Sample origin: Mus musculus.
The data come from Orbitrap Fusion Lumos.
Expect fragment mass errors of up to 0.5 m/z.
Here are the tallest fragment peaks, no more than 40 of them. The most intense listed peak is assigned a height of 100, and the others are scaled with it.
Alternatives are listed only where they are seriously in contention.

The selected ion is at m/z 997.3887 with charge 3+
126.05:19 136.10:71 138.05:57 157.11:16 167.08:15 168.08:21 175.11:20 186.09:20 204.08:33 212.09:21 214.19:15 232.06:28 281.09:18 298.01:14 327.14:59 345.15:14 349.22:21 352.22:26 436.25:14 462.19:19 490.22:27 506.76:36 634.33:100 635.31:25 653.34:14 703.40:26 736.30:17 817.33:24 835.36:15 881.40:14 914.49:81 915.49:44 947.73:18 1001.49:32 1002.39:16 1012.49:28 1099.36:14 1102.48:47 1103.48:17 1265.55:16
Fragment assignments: no assignments
Plausible peptides: unidentified
Observed mass: 2989.144 Da